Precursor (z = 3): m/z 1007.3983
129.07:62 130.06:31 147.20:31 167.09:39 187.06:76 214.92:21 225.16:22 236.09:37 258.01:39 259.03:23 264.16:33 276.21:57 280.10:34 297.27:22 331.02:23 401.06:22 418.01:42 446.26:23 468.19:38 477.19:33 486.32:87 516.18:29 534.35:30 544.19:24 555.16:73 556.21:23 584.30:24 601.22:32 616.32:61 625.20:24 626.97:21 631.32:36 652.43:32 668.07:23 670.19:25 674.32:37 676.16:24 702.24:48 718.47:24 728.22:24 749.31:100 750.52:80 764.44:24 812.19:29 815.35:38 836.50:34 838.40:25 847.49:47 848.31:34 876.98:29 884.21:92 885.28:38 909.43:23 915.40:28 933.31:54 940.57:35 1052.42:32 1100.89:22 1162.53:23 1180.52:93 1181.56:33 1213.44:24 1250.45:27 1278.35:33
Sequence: DVSDERLS(+79.97)PAKS(+79.97)PSLS(+79.97)PS(+79.97)PPS(+79.97)PIEK
Confidence: 50%
Alternatives: DVSDERLS(+79.97)PAKS(+79.97)PS(+79.97)LS(+79.97)PSPPS(+79.97)PIEK (30%); DVSDERLS(+79.97)PAKS(+79.97)PS(+79.97)LSPS(+79.97)PPS(+79.97)PIEK (15%)
These differ only in where the modification sits.
Species: Mus musculus
Peak annotations for the leading candidate: {"y10-H3PO4 or b11-H3PO4": 1180.52, "y4": 486.32, "a2": 187.06, "y1-H2O": 129.07, "y2": 276.21, "b6": 702.24, "y7": 847.49, "b7 or b14++": 815.35, "y10": 1278.35, "y6-H3PO4": 652.43, "y1": 147.20, "b14+++": 544.19, "b2": 214.92}

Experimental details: Biological source: Mus musculus. Sample details: material: endothelial cells; extract: phosphopeptide enrichment, TiO2. Acquisition was done on Orbitrap Fusion Lumos. Low-resolution MS/MS; allow 0.5 m/z on fragment masses.